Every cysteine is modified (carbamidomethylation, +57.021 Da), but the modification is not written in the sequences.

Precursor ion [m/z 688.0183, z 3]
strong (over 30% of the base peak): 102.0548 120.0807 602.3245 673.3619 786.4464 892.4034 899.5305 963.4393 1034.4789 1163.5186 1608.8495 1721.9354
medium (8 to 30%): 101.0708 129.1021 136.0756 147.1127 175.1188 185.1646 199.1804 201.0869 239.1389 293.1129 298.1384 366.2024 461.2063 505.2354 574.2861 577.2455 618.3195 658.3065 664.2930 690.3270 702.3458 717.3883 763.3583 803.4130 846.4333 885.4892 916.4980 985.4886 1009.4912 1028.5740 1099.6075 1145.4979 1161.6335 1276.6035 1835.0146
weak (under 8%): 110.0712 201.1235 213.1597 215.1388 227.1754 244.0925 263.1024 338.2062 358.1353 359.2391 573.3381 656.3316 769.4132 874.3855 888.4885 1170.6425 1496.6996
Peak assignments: 175.1188 = y1 +R | 359.2391 = y3 +AL | 602.3245 = y5 +NE | 673.3619 = y6 +A | 786.4464 = y7 +L | 899.5305 = y8 +I | 1028.5740 = y9 +E | 1099.6075 = y10 +A | 1170.6425 = y11 +A | 664.2930 = b5 | 763.3583 = b6 +V | 892.4034 = b7 +E | 963.4393 = b8 +A | 1034.4789 = b9 +A | 1163.5186 = b10 +E | 1276.6035 = b11 +I | 656.3316 = y6-NH3 | 769.4132 = y7-NH3 | 874.3855 = b7-H2O | 102.0548 = a1 | 199.1804 = int(IL-CO) | 201.0869 = int(EA) | 227.1754 = int(IL) | 244.0925 = int(NE) | 136.0756 = immonium Y
Top candidate: T[+27.9949]EKYNVEAAEILANEALR
Confidence: 0.50
Other contenders: [+27.9949]-TEKYNVEAAEILANEALR - 0.25
These differ only in where the modification sits.
Neutral mass: 2061.033 Da

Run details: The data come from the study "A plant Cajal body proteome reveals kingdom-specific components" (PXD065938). Sampled organism(s): Nicotiana benthamiana. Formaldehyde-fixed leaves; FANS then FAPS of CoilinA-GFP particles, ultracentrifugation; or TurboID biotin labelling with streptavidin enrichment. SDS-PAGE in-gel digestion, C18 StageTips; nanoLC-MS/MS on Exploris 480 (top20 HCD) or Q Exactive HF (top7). For digestion, trypsin was used. Where isotope peaks gave a fragment's charge, it was converted to its singly charged m/z.